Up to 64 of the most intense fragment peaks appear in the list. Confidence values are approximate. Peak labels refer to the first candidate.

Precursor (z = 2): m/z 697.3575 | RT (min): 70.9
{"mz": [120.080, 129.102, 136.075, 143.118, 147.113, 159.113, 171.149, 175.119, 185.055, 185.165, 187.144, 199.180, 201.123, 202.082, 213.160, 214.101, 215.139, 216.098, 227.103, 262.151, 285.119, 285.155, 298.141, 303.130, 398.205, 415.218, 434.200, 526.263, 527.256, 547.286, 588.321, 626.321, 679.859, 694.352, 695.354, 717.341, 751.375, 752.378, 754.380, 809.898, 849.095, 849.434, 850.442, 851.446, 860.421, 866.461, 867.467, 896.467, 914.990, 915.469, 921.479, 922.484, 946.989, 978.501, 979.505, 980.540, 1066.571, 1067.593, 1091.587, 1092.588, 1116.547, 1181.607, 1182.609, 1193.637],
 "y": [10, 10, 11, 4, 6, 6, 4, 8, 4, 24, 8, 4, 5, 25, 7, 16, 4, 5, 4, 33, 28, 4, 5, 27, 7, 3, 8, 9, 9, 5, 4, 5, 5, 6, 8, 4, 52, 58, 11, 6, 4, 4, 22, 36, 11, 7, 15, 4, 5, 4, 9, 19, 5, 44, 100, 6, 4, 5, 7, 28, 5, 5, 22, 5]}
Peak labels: y1 175.12 | y2 262.15 | y4 434.20 | y5 547.29 | y6 694.35 | y7 751.38 | y8 850.44 | y9 921.48 | y10 978.50 | y11 1091.59 | b2 202.08 | b3 303.13 | b2-NH3 185.06 | b3-H2O 285.12 | b4-H2O 398.21 | b6-H2O 526.26 | b7-NH3 626.32 | int. GAVG 285.16 | immonium F 120.08
First choice: SNTLGAVGFLGDSR
Probability correct: 99%
Mods: none | Precursor mass error: +0.5 ppm | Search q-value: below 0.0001 | Protein match: DNA-binding protein SMUBP-2 (KIW84_063217, A0A9D4WAK4) | Location: 886-899 | Measured neutral mass: 1392.700 Da | Residues the ladder does not order: S1-N2, G11-D12

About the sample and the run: The biological source of the sample is Lathyrus oleraceus. Experimental condition: material: chloroplast membrane fraction; extract: sucrose gradient membrane fraction, in-gel tryptic digest. Cleaved with trypsin. Acquired on Orbitrap Eclipse.